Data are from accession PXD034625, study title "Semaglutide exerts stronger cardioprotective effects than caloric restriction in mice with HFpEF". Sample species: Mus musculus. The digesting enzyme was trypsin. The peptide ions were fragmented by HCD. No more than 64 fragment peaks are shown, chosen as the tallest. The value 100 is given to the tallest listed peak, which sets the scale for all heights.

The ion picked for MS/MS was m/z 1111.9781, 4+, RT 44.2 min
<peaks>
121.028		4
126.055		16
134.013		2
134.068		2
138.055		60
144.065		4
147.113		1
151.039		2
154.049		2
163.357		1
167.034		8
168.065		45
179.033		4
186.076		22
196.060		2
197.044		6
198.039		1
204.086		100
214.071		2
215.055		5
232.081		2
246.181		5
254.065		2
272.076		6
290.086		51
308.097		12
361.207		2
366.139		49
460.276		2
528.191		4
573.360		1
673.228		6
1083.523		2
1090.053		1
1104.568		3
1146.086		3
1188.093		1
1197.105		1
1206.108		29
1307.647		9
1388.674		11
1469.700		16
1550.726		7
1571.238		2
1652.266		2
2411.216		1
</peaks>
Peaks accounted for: 147.113 = y1 +K, 246.181 = y2 +V, 361.207 = y3 +D, 460.276 = y4 +V, 573.360 = y5 +I, 138.055 = HexNAc fragment, 144.065 = HexNAc fragment, 168.065 = HexNAc-2H2O, 186.076 = HexNAc-H2O, 204.086 = HexNAc, 290.086 = NeuGc-H2O, 308.097 = NeuGc, 366.139 = HexHexNAc, 528.191 = Hex2HexNAc, 1104.568 = Y0²⁺, 1206.108 = Y1²⁺, 1307.647 = Y2²⁺, 1388.674 = Y3²⁺, 1469.700 = Y4²⁺, 1550.726 = Y5²⁺, 2411.216 = Y1
Top candidate: IN[Glycan:HexNAc4Hex5NeuGc2]VSYTGERPSSNMVIVDVK
P(correct): 90%
Chemical formula: C179H294N32O95S
Calculated mass: 4443.8879 Da
Mass error: -1.0 ppm
Backbone bonds with an ion: 5 of 19
Species: Mus musculus
Neutral mass: 4443.883 Da